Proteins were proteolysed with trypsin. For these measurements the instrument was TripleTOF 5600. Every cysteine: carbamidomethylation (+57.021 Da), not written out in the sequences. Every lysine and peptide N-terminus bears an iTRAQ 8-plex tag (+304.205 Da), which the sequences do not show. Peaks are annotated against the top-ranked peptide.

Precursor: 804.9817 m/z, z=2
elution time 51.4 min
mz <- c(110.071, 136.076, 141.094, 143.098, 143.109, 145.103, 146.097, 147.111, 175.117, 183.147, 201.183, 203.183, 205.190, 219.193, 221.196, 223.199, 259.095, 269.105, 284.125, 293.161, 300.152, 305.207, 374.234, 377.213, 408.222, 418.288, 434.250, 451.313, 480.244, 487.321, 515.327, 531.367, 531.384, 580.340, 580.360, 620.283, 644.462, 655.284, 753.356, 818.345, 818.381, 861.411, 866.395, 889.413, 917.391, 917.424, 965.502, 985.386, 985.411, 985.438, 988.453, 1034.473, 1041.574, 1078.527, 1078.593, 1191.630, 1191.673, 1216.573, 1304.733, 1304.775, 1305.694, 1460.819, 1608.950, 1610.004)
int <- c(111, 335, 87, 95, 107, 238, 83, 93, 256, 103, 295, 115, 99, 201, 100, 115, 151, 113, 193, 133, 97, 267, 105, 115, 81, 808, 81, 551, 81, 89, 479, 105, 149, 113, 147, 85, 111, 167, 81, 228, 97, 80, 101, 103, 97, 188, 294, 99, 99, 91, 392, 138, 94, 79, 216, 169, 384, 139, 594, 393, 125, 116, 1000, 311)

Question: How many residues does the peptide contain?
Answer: 11 residues.

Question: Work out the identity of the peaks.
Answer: {"Y immonium": 136.08, "y1": 175.12, "y4": 515.33, "b2": 531.38, "b3": 644.46, "y8": 965.50, "y9": 1078.59, "y10": 1191.67, "b9-17": 1304.73, "p": 1608.95}

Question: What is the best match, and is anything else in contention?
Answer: {"LLLTYADNILR": "secure"}

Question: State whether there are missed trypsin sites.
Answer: None.

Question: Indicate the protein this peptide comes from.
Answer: Peptide-N(4)-(N-acetyl-beta-glucosaminyl)asparagine amidase (NGLY1, A0ABI7X0X0), residues 34 to 44.

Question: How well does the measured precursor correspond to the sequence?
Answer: Using the theoretical m/z of 804.9849, one obtains an error of -4.0 ppm.